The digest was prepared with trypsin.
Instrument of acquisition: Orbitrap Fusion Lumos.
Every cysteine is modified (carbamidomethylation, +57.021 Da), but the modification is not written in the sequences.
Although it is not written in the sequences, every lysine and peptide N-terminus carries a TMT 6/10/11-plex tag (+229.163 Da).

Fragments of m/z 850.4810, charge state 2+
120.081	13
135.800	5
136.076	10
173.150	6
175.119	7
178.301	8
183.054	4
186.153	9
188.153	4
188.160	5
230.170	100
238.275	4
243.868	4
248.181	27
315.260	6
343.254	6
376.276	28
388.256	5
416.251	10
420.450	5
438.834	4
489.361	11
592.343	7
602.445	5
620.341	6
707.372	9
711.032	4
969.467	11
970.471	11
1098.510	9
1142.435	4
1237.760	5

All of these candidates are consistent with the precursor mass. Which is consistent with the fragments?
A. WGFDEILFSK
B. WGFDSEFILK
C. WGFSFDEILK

(C)

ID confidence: confident, 99%
Peaks accounted for:
m/z 230.170: cleaved tag
m/z 376.276: y1
m/z 120.081: F immonium
m/z 970.471: b6 13C
m/z 489.361: y2
m/z 969.467: b6
m/z 416.251: b1
m/z 1098.510: b7
m/z 707.372: b4
m/z 592.343: a3
m/z 620.341: b3
m/z 602.445: y3
m/z 388.256: a1